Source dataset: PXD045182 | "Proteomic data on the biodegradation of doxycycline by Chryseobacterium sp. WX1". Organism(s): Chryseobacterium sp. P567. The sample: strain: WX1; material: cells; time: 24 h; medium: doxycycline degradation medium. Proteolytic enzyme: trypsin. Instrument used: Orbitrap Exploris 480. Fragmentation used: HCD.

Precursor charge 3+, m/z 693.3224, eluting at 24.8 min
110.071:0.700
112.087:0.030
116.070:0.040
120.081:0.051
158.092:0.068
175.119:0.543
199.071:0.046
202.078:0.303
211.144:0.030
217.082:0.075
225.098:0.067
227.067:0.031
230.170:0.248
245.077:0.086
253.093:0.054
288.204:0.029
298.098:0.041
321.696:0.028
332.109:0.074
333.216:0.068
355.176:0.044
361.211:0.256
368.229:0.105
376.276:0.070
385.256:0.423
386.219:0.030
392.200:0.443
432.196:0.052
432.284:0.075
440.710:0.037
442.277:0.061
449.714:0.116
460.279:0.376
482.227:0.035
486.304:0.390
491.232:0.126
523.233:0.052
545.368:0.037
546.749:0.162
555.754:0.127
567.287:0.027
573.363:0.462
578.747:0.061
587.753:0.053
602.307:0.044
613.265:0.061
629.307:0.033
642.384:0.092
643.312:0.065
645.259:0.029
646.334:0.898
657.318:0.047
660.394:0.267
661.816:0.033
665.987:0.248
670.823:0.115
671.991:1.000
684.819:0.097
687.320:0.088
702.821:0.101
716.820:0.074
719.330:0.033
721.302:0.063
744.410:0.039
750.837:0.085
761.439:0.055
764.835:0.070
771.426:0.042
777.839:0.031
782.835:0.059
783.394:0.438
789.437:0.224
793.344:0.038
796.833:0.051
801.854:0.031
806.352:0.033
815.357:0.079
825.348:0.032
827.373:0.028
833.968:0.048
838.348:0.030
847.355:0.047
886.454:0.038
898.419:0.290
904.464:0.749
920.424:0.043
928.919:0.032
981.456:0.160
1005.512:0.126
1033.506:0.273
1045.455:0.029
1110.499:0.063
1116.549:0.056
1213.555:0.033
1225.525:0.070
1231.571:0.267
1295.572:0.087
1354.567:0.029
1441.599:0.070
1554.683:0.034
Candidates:
1. [TMT6plex]-MVLSEDEM[Oxidation]DHC[Carbamidomethyl]TPLR, probability 99%
Modified residues: a TMT 6/10/11-plex tag on the N-terminus, oxidation on M8 and carbamidomethylation on C11
Elemental formula: C82[13C]4H141N22[15N]O30S3
Theoretical neutral mass: 2076.9481 Da
Precursor mass error: -1.3 ppm
Explained intensity: 81%
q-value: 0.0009
Measured neutral mass: 2076.945 Da
Termini: one end was not made by the enzyme
Ion assignments: 671.991 -> precursor-CH4SO³⁺, 646.334 -> y5, 904.464 -> b6, 110.071 -> immonium H, 175.119 -> y1, 573.363 -> b3, 392.200 -> y6²⁺, 783.394 -> y6, 385.256 -> y3, 486.304 -> y4, 460.279 -> b2, 898.419 -> y7, 1033.506 -> b7, 660.394 -> b4, 1231.571 -> b9-CH4SO, 361.211 -> b1, 230.170 -> tag ion, 789.437 -> b5, 981.456 -> y8-CH4SO, 555.754 -> y9-CH4SO²⁺, 491.232 -> y8-CH4SO²⁺, 1005.512 -> a7, 449.714 -> y7²⁺, 368.229 -> y3-NH3, 642.384 -> b4-H2O, 687.320 -> precursor-H2O³⁺, 1295.572 -> b9, 245.077 -> int. ED, 217.082 -> int. SE, 432.284 -> a2, 332.109 -> int. SED, 716.820 -> b10²⁺, 1441.599 -> y12-CH4SO, 1225.525 -> y10-CH4SO, 333.216 -> a1, 158.092 -> y1-NH3, 225.098 -> int. DH-CO, 1110.499 -> y9-CH4SO, 578.747 -> y9-H2O²⁺, 1116.549 -> b8-CH4SO, 761.439 -> a5, 253.093 -> int. DH, 587.753 -> y9²⁺, 523.233 -> y8²⁺, 796.833 -> b11²⁺, 847.355 -> b12²⁺, 199.071 -> int. SE-H2O, 771.426 -> b5-H2O, 298.098 -> int. HC[Carbamidomethyl], 886.454 -> b6-H2O, 545.368 -> a3, 440.710 -> y7-H2O²⁺, 1554.683 -> y13-CH4SO, 629.307 -> y5-NH3, 227.067 -> int. ED-H2O, 838.348 -> b12-H2O²⁺, 112.087 -> immonium R-NH3, 211.144 -> int. PL, 288.204 -> y2, 1045.455 -> y8, 1354.567 -> y11-CH4SO